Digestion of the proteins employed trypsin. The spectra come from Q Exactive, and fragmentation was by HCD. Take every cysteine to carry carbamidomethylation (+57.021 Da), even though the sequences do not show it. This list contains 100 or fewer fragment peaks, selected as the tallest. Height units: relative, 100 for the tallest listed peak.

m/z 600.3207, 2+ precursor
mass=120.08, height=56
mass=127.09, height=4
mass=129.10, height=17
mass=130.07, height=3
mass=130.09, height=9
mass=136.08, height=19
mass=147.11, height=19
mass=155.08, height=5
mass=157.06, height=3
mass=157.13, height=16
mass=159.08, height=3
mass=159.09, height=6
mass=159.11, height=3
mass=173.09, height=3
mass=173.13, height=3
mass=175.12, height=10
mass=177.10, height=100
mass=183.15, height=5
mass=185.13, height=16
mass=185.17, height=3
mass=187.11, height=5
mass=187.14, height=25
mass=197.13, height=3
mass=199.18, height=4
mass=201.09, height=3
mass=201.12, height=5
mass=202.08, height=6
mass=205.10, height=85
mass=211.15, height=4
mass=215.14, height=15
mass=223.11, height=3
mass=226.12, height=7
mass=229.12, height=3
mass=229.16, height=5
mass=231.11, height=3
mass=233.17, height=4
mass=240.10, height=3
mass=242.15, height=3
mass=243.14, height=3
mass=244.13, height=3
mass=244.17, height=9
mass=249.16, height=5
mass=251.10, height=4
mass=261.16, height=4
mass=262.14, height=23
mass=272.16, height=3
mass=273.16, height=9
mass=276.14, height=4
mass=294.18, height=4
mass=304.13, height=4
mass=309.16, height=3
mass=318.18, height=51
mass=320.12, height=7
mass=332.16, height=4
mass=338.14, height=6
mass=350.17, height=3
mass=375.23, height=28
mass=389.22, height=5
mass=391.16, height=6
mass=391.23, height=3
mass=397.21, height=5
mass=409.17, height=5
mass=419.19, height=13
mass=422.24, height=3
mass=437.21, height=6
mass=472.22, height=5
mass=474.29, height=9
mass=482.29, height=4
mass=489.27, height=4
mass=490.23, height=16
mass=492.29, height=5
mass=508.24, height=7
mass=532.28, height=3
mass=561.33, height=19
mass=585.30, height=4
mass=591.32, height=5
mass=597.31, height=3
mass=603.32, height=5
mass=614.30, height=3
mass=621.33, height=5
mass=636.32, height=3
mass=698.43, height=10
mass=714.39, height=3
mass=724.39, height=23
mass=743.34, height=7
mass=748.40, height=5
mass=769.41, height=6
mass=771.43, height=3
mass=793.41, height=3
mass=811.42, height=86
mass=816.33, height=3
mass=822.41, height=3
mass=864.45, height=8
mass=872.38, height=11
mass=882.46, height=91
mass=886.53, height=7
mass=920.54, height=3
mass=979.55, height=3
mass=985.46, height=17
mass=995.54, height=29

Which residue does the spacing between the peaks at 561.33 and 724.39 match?
The separation is 163.06, consistent with tyrosine (Y) at residue mass 163.06.

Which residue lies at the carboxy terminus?
It is lysine (K).

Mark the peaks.
m/z 120.08: imm(F)
m/z 129.10: y1-H2O
m/z 130.09: y1-NH3
m/z 136.08: imm(Y)
m/z 147.11: y1
m/z 157.13: LA-CO internal
m/z 159.08: AS internal
m/z 159.11: SV-CO internal
m/z 177.10: a2
m/z 185.13: LA internal
m/z 187.11: SV internal
m/z 201.12: ID-CO internal
m/z 205.10: b2
m/z 223.11: SY-CO internal
m/z 229.12: ID internal
m/z 233.17: FL-CO internal
m/z 244.13: y2-H2O
m/z 251.10: SY internal
m/z 261.16: FL internal
m/z 262.14: y2
m/z 272.16: y5-H2O^2
m/z 318.18: b3
m/z 320.12: SYS-H2O internal
m/z 332.16: YSV-H2O internal
m/z 338.14: SYS internal
m/z 350.17: YSV internal
m/z 375.23: y3
m/z 389.22: b4
m/z 397.21: y7-H2O^2
m/z 409.17: ASYS internal
m/z 437.21: SYSV internal
m/z 474.29: y4
m/z 489.27: y9-H2O^2
m/z 561.33: y5
m/z 591.32: prec-H2O^2
m/z 724.39: y6
m/z 793.41: y7-H2O
m/z 811.42: y7
m/z 864.45: y8-H2O
m/z 882.46: y8
m/z 995.54: y9

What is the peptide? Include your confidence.
GFLASYSVIDK (very high)

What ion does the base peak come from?
That's a2 at m/z 177.10, in other words the first 2 residues (GF), charge 1+, minus CO.

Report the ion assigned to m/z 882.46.
Ion: y8. m/z: 882.46. Corresponds to the last 8 residues (ASYSVIDK), charge 1+.

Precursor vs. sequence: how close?
+2.9 ppm, based on a calculated m/z of 600.3190.